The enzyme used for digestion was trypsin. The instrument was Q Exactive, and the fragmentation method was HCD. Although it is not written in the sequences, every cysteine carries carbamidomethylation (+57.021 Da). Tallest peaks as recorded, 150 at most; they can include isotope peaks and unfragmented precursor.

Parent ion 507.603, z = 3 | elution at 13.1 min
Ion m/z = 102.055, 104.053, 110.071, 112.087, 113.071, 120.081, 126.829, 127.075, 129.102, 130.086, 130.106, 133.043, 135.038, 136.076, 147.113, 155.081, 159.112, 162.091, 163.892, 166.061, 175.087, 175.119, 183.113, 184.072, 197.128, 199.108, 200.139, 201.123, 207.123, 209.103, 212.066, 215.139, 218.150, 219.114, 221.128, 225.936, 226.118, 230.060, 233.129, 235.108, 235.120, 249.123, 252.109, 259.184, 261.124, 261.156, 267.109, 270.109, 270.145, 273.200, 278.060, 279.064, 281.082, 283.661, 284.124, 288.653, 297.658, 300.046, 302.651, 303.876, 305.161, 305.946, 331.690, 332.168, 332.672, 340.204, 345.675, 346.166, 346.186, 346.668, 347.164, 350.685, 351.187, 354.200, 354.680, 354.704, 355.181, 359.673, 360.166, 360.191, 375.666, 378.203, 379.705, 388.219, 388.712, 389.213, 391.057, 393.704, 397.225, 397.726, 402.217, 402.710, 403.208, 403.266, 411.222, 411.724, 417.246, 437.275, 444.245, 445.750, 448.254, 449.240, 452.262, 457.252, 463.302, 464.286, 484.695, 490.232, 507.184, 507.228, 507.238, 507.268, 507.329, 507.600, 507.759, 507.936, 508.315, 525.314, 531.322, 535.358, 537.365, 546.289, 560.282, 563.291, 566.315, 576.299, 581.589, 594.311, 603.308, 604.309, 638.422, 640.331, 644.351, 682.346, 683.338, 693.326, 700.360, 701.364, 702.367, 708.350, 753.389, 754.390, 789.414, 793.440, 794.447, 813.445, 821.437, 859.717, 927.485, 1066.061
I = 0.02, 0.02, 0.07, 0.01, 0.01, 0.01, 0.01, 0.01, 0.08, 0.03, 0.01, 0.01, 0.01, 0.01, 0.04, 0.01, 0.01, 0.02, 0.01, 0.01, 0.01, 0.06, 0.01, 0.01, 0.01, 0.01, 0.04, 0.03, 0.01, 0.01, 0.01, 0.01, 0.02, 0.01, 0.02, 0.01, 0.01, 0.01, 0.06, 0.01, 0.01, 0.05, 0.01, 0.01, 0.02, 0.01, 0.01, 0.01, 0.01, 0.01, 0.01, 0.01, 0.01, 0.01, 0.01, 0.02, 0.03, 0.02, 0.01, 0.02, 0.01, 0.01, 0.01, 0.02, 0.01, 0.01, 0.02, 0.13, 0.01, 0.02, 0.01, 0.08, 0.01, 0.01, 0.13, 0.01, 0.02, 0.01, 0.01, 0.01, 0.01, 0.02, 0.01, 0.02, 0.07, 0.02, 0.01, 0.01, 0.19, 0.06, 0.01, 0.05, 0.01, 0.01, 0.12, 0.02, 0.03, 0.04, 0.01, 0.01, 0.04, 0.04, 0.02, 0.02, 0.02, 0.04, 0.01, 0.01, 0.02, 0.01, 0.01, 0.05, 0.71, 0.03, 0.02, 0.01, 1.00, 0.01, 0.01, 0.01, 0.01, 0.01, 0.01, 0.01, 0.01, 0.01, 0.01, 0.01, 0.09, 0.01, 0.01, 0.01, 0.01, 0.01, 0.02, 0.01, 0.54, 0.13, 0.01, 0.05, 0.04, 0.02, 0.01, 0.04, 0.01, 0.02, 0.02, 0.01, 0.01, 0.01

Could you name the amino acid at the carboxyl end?
R, that is, arginine.

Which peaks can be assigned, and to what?
Imm-E (102.055) | Imm-H (110.071) | Imm-R-NH3 (112.087) | int(PG) (155.081) | y(1) (175.119) | int(HN) (252.109) | int(PGE) (284.124) | b(5)-H2O^2 (288.653) | b(5)^2 (297.658) | b(6)-H2O^2 (345.675) | b(6)-NH3^2 (346.166) | b(6)-NH3^2 isotope (346.668) | y(6)^2 (350.685) | y(6)^2 isotope (351.187) | b(6)^2 (354.680) | b(6)^2 isotope (355.181) | b(7)-H2O^2 (402.217) | b(7)-NH3^2 (402.710) | b(7)-NH3^2 isotope (403.208) | b(7)^2 (411.222) | b(7)^2 isotope (411.724) | y(3) (417.246) | b(4) (457.252) | precursor^3 (507.600) | precursor^3 isotope (507.936) | y(4) (546.289) | a(5) (566.315) | b(5)-H2O (576.299) | b(5) (594.311) | y(5) (603.308) | y(5) isotope (604.309) | y(6)-H2O (682.346) | y(6)-NH3 (683.338) | y(6) (700.360) | y(6) isotope (701.364) | y(6) 2nd isotope (702.367) | b(6) (708.350) | a(7) (793.440) | a(7) isotope (794.447) | y(7) (813.445) | b(7) (821.437) | y(8) (927.485)

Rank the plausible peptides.
GRKDHNIPGELER, probability 0.99

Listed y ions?
y1, y3, y4, y5, y6, y7 and y8.

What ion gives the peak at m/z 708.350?
m/z 708.350 is b(6): the first 6 residues (GRKDHN), charge 1+.

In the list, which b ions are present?
b4, b5, b6 and b7.

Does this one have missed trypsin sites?
2, on the C-terminal side of R2 and K3.